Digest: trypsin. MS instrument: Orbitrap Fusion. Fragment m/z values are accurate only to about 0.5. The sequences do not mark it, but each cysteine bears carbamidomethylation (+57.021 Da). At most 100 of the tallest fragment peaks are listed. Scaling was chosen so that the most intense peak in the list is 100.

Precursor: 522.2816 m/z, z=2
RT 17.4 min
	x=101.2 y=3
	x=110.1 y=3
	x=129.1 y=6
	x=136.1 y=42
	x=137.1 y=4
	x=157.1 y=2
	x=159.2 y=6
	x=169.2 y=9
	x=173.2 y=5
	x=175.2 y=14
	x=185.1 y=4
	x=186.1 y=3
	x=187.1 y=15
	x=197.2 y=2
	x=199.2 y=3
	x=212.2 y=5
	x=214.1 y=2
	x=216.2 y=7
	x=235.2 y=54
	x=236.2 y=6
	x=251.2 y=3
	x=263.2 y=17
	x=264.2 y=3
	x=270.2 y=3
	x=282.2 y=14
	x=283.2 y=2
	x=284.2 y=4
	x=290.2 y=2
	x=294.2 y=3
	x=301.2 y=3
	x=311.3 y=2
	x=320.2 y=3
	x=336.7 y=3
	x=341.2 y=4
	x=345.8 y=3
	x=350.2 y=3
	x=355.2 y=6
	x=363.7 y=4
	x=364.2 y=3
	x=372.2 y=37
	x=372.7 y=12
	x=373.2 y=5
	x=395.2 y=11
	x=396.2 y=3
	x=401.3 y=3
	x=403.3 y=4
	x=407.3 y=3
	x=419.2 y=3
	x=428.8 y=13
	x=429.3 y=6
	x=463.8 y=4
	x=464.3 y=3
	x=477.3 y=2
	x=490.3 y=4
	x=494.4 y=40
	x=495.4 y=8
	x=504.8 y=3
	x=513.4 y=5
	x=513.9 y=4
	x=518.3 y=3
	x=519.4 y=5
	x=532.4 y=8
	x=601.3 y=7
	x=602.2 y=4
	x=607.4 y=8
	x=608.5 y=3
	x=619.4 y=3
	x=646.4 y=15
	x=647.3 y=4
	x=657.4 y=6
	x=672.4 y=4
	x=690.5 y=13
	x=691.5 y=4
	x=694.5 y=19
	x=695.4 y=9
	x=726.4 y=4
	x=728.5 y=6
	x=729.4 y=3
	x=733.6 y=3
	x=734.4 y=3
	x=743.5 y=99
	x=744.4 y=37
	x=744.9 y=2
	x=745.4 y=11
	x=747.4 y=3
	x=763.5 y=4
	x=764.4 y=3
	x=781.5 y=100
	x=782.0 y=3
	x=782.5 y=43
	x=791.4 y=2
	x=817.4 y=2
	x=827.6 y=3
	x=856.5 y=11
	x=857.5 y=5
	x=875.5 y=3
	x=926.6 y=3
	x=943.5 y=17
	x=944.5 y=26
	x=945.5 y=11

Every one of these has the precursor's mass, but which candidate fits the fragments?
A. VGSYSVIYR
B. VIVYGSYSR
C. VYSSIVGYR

Chosen: C (VYSSIVGYR).

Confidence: 0.99
Assigned peaks:
  781.5 y7
  235.2 a2
  136.1 Imm-Y
  494.4 y4
  944.5 y8
  694.5 y6
  263.2 b2
  175.2 y1
  945.5 y8 isotope
  395.2 y3
  695.4 y6 isotope
  495.4 y4 isotope
  532.4 b5-H2O
  607.4 y5
  763.5 y7-H2O
  608.5 y5 isotope
  419.2 b4-H2O
  350.2 b3
  320.2 y2-H2O
  926.6 y8-H2O
  396.2 y3 isotope
  157.1 y1-H2O
  477.3 y4-NH3